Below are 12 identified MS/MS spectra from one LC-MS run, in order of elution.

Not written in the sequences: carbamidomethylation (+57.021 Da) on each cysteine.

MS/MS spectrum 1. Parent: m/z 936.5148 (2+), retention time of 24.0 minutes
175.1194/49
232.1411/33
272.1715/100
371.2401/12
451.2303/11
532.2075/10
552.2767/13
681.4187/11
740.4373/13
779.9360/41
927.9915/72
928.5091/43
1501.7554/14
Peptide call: ALEHTLAQAQQPGRPVR (fairly confident, 90%)
Formula: C80H134N28O24
Explained intensity: 50%
Cleavages seen: 6 of 16
Interpreted peaks: 175.12 (y1), 371.24 (y3), 681.42 (y6), 779.94 (y14^2+), 451.23 (b4), 552.28 (b5), 927.99 (p-17^2+)

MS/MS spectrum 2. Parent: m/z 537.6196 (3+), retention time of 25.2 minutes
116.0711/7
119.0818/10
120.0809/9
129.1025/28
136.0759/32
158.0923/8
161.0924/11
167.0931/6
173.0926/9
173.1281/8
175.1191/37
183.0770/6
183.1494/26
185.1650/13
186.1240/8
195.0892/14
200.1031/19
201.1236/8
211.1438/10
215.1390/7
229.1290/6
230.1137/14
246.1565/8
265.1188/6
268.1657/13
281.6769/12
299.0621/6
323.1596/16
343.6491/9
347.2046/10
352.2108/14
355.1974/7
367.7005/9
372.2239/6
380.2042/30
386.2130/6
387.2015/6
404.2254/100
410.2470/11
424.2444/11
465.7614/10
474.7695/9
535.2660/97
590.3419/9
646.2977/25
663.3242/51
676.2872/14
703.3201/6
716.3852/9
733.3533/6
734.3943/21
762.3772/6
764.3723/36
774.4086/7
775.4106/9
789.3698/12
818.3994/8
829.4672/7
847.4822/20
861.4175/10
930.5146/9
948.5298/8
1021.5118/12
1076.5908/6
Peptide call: GKGHPIGSLTQMGTAR (confident, 99%)
Formula: C67H115N23O21S
Explained intensity: 73%
Cleavages seen: 11 of 15
Interpreted peaks: 175.12 (y1), 246.16 (y2), 347.20 (y3), 404.23 (y4), 535.27 (y5), 663.32 (y6), 764.37 (y7), 1021.51 (y10), 186.12 (b2), 380.20 (b4), 590.34 (b6), 734.39 (b8), 367.70 (b8^2+), 847.48 (b9), 424.24 (b9^2+), 948.53 (b10), 474.77 (b10^2+), 1076.59 (b11), 158.09 (y1-17), 229.13 (y2-17), 386.21 (y4-18), 387.20 (y4-17), 646.30 (y6-17), 323.16 (y6-18^2+), 716.39 (b8-18), 829.47 (b9-18), 930.51 (b10-18), 465.76 (b10-18^2+), 352.21 (a4), 167.09 (internal GH-28), 173.09 (internal TA), 173.13 (internal SL-28), 183.15 (internal PI-28), 195.09 (internal GH), 201.12 (internal SL), 211.14 (internal PI), 215.14 (internal LT), 230.11 (internal TQ), 268.17 (internal PIG), 355.20 (internal PIGS)

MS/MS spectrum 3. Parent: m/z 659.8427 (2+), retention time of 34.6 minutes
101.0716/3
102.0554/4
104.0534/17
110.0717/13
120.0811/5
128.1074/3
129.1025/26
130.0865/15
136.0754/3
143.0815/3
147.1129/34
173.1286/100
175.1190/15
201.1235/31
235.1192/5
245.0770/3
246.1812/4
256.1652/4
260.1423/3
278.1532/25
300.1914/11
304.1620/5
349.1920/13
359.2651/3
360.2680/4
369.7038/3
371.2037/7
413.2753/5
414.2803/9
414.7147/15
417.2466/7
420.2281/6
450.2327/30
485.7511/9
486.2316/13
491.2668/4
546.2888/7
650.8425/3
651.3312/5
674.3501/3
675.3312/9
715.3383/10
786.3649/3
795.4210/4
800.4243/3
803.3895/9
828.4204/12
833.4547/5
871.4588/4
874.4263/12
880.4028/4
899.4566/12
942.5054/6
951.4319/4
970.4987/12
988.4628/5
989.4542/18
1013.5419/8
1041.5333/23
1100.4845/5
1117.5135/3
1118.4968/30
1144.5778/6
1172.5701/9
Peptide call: RVDDATGLAAAMK (confident, 99%)
Formula: C54H95N17O19S
Explained intensity: 49%
Cleavages seen: 8 of 12
Interpreted peaks: 147.11 (y1), 278.15 (y2), 349.19 (y3), 420.23 (y4), 491.27 (y5), 833.45 (y9), 371.20 (b3), 486.23 (b4), 715.34 (b7), 828.42 (b8), 414.71 (b8^2+), 899.46 (b9), 450.23 (b9^2+), 970.50 (b10), 485.75 (b10^2+), 1041.53 (b11), 1172.57 (b12), 129.10 (y1-18), 130.09 (y1-17), 260.14 (y2-18), 1144.58 (y12-18), 800.42 (a8), 871.46 (a9), 942.51 (a10), 1013.54 (a11), 650.84 (p-18^2+), 651.33 (p-17^2+), 143.08 (internal AA), 256.17 (internal LAA), 104.05 (M immonium)

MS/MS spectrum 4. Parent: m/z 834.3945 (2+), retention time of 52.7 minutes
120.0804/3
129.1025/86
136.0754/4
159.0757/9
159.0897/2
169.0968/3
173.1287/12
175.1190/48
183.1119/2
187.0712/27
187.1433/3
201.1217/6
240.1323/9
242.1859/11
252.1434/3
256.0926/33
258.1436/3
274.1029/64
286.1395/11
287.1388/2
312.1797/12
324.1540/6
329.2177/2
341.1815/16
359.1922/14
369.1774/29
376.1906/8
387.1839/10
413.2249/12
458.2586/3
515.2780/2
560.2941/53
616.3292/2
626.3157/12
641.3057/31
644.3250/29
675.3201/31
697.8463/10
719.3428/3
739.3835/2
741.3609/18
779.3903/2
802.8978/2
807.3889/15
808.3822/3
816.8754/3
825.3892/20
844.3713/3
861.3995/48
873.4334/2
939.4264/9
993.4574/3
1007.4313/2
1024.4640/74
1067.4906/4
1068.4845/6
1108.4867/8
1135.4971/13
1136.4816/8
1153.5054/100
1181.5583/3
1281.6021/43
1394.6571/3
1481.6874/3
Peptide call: GESLKEYWDFTHR (confident, 99%)
Formula: C76H106N20O23
Explained intensity: 82%
Cleavages seen: 11 of 12
Interpreted peaks: 175.12 (y1), 312.18 (y2), 413.22 (y3), 560.29 (y4), 675.32 (y5), 861.40 (y6), 1024.46 (y7), 1153.51 (y8), 1281.60 (y9), 641.31 (y9^2+), 697.85 (y10^2+), 741.36 (y11^2+), 187.07 (b2), 274.10 (b3), 387.18 (b4), 515.28 (b5), 644.33 (b6), 807.39 (b7), 1108.49 (b9), 844.37 (y6-17), 1007.43 (y7-17), 1135.50 (y8-18), 1136.48 (y8-17), 256.09 (b3-18), 369.18 (b4-18), 626.32 (b6-18), 159.08 (a2), 359.19 (a4), 616.33 (a6), 779.39 (a7), 825.39 (p-18^2+), 173.13 (internal SL-28), 183.11 (internal SL-18), 201.12 (internal SL), 240.13 (internal KE-18), 242.19 (internal LK), 258.14 (internal KE), 329.22 (internal SLK), 458.26 (internal ESLK), 120.08 (F immonium), 136.08 (Y immonium), 159.09 (W immonium)

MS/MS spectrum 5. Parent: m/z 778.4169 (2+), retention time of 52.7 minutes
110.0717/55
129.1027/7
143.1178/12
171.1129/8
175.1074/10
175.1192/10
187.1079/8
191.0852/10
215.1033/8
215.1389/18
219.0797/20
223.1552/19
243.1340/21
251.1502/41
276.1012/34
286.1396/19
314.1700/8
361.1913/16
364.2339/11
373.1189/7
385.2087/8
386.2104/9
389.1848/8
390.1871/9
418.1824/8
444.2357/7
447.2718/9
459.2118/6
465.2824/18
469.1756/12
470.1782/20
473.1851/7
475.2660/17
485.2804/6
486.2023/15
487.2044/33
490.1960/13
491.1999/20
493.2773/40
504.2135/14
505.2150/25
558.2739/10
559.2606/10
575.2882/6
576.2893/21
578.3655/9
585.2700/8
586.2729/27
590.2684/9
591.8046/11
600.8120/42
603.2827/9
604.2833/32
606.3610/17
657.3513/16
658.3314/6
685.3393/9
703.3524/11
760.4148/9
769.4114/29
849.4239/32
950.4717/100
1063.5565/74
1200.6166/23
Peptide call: EILHLTAGCSVISR (fairly confident, 90%)
Formula: C66H114N20O21S
Explained intensity: 53%
Cleavages seen: 6 of 13
Interpreted peaks: 175.12 (y1), 849.42 (y8), 950.47 (y9), 1063.56 (y10), 1200.62 (y11), 600.81 (y11^2+), 657.35 (y12^2+), 243.13 (b2), 493.28 (b4), 606.36 (b5), 703.35 (y6-18), 591.80 (y11-18^2+), 475.27 (b4-18), 215.14 (a2), 465.28 (a4), 578.37 (a5), 769.41 (p-18^2+), 187.11 (internal SV), 223.16 (internal LH-28), 251.15 (internal LH), 364.23 (internal ILH), 110.07 (H immonium)

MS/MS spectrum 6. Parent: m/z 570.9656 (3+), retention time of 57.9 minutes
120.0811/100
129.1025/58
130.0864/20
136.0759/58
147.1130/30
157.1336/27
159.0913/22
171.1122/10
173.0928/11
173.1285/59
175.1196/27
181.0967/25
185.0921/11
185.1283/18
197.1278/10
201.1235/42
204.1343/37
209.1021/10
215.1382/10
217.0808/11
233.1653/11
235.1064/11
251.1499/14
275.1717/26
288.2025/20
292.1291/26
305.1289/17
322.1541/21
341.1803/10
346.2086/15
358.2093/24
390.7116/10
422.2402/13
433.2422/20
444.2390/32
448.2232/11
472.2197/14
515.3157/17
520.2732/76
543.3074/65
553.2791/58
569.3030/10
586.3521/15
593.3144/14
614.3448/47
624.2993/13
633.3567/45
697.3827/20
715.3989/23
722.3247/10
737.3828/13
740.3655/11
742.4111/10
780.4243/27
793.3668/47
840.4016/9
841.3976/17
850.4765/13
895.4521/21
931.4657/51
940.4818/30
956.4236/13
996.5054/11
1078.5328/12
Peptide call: RMGVVATTDFLSSAAGK (confident, 99%)
Formula: C73H123N21O24S
Explained intensity: 57%
Cleavages seen: 13 of 16
Interpreted peaks: 147.11 (y1), 204.13 (y2), 275.17 (y3), 346.21 (y4), 433.24 (y5), 520.27 (y6), 633.36 (y7), 780.42 (y8), 895.45 (y9), 996.51 (y10), 444.24 (b4), 543.31 (b5), 614.34 (b6), 715.40 (b7), 931.47 (b9), 1078.53 (b10), 129.10 (y1-18), 130.09 (y1-17), 697.38 (b7-18), 515.32 (a5), 586.35 (a6), 171.11 (internal VA), 173.09 (internal AT), 173.13 (internal LS-28), 201.12 (internal LS), 217.08 (internal TD), 120.08 (F immonium)

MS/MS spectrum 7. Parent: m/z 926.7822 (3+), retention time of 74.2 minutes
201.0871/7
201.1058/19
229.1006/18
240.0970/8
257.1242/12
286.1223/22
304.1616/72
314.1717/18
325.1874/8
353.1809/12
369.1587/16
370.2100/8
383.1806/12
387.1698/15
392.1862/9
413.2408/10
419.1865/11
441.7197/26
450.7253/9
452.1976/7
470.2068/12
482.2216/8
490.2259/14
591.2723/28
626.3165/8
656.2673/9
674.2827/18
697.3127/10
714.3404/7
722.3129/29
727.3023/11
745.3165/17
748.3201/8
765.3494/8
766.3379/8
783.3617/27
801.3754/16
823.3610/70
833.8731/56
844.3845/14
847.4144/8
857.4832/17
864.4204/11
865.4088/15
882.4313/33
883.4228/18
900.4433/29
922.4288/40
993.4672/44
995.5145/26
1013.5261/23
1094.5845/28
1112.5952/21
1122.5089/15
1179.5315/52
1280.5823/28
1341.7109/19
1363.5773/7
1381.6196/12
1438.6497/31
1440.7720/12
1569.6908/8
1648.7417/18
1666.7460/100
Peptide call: QQIEGGTSVLVPMGTTGEAVTMTADER (confident, 99%)
Formula: C114H192N32O44S2
Explained intensity: 75%
Cleavages seen: 21 of 26
Interpreted peaks: 304.16 (y2), 419.19 (y3), 490.23 (y4), 591.27 (y5), 722.31 (y6), 823.36 (y7), 922.43 (y8), 993.47 (y9), 1122.51 (y10), 1179.53 (y11), 1280.58 (y12), 1381.62 (y13), 1438.65 (y14), 1569.69 (y15), 1666.75 (y16), 833.87 (y16^2+), 257.12 (b2), 370.21 (b3), 714.34 (b7), 801.38 (b8), 900.44 (b9), 1013.53 (b10), 1112.60 (b11), 1648.74 (y16-18), 240.10 (b2-17), 353.18 (b3-17), 482.22 (b4-17), 697.31 (b7-17), 783.36 (b8-18), 882.43 (b9-18), 995.51 (b10-18), 1094.58 (b11-18), 201.09 (internal EA), 201.11 (internal PM-28), 229.10 (internal PM), 286.12 (internal PMG), 387.17 (internal PMGT)

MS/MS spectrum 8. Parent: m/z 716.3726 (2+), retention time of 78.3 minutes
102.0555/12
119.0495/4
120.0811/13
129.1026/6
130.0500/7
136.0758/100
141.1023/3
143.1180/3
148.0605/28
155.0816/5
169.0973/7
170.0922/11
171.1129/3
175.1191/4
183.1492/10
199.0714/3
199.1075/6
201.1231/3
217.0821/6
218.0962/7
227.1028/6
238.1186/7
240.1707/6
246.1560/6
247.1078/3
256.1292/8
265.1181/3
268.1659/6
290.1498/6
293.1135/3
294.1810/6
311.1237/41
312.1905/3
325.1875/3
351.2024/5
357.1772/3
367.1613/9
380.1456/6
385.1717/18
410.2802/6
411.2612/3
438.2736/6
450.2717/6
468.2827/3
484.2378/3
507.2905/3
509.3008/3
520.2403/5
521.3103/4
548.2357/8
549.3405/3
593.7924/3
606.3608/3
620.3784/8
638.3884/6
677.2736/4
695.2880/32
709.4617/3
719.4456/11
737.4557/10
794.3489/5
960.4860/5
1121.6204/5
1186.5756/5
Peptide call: GLGPITVVPASEYE (confident, 99%)
Formula: C65H102N14O22
Explained intensity: 71%
Cleavages seen: 7 of 13
Interpreted peaks: 148.06 (y1), 311.12 (y2), 695.29 (y6), 171.11 (b2), 325.19 (b4), 438.27 (b5), 638.39 (b7), 737.46 (b8), 1121.62 (b12), 130.05 (y1-18), 293.11 (y2-18), 677.27 (y6-18), 521.31 (b6-18), 620.38 (b7-18), 719.45 (b8-18), 143.12 (a2), 709.46 (a8), 141.10 (internal PA-28), 155.08 (internal GP), 169.10 (internal PA), 199.07 (internal SE-18), 201.12 (internal TV), 217.08 (internal SE), 238.12 (internal PAS-18), 256.13 (internal PAS), 268.17 (internal LGP), 294.18 (internal PIT-18), 312.19 (internal PIT), 380.15 (internal SEY), 385.17 (internal PASE), 411.26 (internal PITV), 548.24 (internal PASEY), 102.06 (E immonium), 136.08 (Y immonium)

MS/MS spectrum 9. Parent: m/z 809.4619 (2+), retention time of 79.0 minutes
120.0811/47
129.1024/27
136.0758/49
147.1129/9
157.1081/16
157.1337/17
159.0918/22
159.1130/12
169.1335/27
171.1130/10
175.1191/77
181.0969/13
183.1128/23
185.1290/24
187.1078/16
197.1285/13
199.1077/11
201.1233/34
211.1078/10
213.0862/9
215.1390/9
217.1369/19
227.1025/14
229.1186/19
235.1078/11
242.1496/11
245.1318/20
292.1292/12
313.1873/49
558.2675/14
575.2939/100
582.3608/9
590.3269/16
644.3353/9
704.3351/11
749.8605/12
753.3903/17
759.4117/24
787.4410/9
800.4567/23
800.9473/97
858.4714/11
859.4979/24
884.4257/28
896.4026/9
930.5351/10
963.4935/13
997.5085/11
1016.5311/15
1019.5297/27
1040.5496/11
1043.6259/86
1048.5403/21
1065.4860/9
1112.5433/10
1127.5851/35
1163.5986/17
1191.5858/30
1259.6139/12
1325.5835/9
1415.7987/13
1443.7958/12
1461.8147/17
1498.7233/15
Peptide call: RFGVDLAPYPTLLR (fairly confident, 90%)
Formula: C76H120N20O19
Explained intensity: 56%
Cleavages seen: 6 of 13
Interpreted peaks: 175.12 (y1), 859.50 (y7), 930.54 (y8), 1043.63 (y9), 1461.81 (y13), 575.29 (b5), 759.41 (b7), 1019.53 (b9), 1443.80 (b13), 157.11 (y1-18), 582.36 (y5-17), 558.27 (b5-17), 1415.80 (a13), 800.46 (p-18^2+), 800.95 (p-17^2+), 157.13 (internal LA-28), 171.11 (internal PT-28), 181.10 (internal PT-18), 185.13 (internal LA), 197.13 (internal TL-18), 199.11 (internal PT), 201.12 (internal DL-28), 215.14 (internal TL), 229.12 (internal DL), 120.08 (F immonium), 136.08 (Y immonium)

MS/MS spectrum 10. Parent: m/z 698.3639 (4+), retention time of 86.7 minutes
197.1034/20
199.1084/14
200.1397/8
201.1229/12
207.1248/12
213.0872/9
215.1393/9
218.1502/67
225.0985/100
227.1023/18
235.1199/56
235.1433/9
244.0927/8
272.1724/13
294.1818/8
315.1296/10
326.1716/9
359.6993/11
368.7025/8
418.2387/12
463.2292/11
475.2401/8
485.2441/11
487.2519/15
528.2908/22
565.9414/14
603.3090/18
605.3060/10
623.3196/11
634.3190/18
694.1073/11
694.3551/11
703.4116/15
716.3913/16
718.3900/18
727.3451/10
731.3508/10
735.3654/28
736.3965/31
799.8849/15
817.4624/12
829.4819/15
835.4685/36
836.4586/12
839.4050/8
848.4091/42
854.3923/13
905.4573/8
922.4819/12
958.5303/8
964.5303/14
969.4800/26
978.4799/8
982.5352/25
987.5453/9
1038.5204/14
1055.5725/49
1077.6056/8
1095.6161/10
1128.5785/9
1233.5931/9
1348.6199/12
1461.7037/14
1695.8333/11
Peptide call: HSPTLSLVFLPHLDYTPHTFGPDAK (confident, 99%)
Formula: C131H192N32O36
Explained intensity: 72%
Cleavages seen: 15 of 24
Interpreted peaks: 218.15 (y2), 487.25 (y5), 634.32 (y6), 735.37 (y7), 969.48 (y9), 485.24 (y9^2+), 1233.59 (y11), 1348.62 (y12), 1461.70 (y13), 731.35 (y13^2+), 799.88 (y14^2+), 1695.83 (y15), 848.41 (y15^2+), 565.94 (y15^3+), 978.48 (y17^2+), 225.10 (b2), 623.32 (b6), 736.40 (b7), 368.70 (b7^2+), 835.47 (b8), 418.24 (b8^2+), 982.54 (b9), 1095.62 (b10), 200.14 (y2-18), 201.12 (y2-17), 839.41 (y15-18^2+), 605.31 (b6-18), 718.39 (b7-18), 359.70 (b7-18^2+), 817.46 (b8-18), 964.53 (b9-18), 1077.61 (b10-18), 197.10 (a2), 694.11 (p-17^4+), 199.11 (internal PT), 207.12 (internal PH-28), 213.09 (internal PD), 215.14 (internal TL), 235.12 (internal PH), 463.23 (internal PHLD), 727.35 (internal PHLDYT), 694.36 (p-17^4+ isotope)
Further peaks fit a co-eluting peptide: TAHNVETTLAPELLDELAR/3 at m/z 698.37, with 603.31 (y5), 716.39 (y6), 829.48 (y7), 1038.52 (b10), 1055.57 (y9)

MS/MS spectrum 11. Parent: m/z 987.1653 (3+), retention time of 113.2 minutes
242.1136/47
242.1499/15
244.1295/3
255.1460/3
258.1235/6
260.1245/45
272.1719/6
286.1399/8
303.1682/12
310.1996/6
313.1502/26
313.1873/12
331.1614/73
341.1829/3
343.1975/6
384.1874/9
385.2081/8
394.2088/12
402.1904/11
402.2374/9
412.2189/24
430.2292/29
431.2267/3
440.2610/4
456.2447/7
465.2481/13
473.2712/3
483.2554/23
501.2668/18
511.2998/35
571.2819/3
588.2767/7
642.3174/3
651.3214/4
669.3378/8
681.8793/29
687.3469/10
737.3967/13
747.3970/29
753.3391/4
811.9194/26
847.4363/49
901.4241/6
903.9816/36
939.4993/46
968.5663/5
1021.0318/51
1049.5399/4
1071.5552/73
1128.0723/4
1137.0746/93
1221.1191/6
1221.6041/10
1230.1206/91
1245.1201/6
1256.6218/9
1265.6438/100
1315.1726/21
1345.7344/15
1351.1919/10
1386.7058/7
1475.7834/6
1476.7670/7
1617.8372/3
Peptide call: STAAVAWMTYALAEMPGTLTRPEAPAPR (confident, 99%)
Formula: C131H207N35O39S2
Explained intensity: 90%
Cleavages seen: 17 of 27
Interpreted peaks: 272.17 (y2), 440.26 (y4), 511.30 (y5), 737.40 (y7), 681.88 (y13^2+), 747.40 (y14^2+), 811.92 (y15^2+), 847.44 (y16^2+), 903.98 (y17^2+), 939.50 (y18^2+), 1021.03 (y19^2+), 1071.56 (y20^2+), 1137.07 (y21^2+), 1230.12 (y22^2+), 1265.64 (y23^2+), 1315.17 (y24^2+), 260.12 (b3), 331.16 (b4), 430.23 (b5), 501.27 (b6), 687.35 (b7), 255.15 (y2-17), 1345.73 (y13-17), 1475.78 (y14-18), 1476.77 (y14-17), 1128.07 (y21-18^2+), 1221.12 (y22-18^2+), 1221.60 (y22-17^2+), 1256.62 (y23-18^2+), 242.11 (b3-18), 313.15 (b4-18), 412.22 (b5-18), 483.26 (b6-18), 669.34 (b7-18), 901.42 (b9-18), 303.17 (a4), 402.24 (a5), 473.27 (a6), 242.15 (internal AAV), 244.13 (internal TAA), 258.12 (internal AW), 313.19 (internal AAVA), 343.20 (internal TAAV), 385.21 (internal ALAE)

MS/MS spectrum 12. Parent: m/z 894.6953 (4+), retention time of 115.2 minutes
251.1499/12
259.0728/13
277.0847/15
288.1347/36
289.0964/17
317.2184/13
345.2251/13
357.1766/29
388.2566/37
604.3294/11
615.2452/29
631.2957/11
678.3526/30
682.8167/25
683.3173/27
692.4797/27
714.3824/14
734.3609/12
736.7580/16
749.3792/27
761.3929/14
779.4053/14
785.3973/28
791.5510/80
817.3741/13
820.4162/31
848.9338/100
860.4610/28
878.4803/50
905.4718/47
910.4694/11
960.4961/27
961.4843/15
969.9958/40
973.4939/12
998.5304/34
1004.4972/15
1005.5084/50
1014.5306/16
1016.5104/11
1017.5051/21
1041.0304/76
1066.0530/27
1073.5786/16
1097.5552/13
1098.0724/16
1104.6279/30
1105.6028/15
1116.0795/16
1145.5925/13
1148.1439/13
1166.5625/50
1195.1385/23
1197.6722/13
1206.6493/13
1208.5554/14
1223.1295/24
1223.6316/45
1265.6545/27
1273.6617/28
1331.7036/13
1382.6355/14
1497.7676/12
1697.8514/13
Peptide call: LHADQLTVCGASELAAELGAATADHLEQVTDAGLK (confident, 99%)
Formula: C151H247N43O55S
Explained intensity: 53%
Cleavages seen: 19 of 34
Interpreted peaks: 317.22 (y3), 388.26 (y4), 604.33 (y6), 960.50 (y9), 1073.58 (y10), 1497.77 (y14), 749.38 (y14^2+), 820.42 (y16^2+), 848.93 (y17^2+), 905.47 (y18^2+), 970.00 (y19^2+), 1005.51 (y20^2+), 1041.03 (y21^2+), 1097.56 (y22^2+), 251.15 (b2), 678.35 (b6), 779.41 (b7), 878.48 (b8), 1166.56 (b11), 1382.64 (b13), 1004.50 (b20^2+), 961.48 (y19-17^2+), 761.39 (b7-18), 860.46 (b8-18), 682.82 (b13-18^2+), 683.32 (b13-17^2+), 289.10 (internal CGA), 357.18 (internal DQL)

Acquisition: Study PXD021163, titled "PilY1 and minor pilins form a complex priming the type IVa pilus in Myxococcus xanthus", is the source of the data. Sampled organism(s): Myxococcus xanthus DK 1622. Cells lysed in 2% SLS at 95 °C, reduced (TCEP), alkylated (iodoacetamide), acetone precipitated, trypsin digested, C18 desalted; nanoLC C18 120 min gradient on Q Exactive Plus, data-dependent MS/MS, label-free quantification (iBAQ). Recorded for this sample: strain: DK1622 derivative. Proteins were digested with trypsin.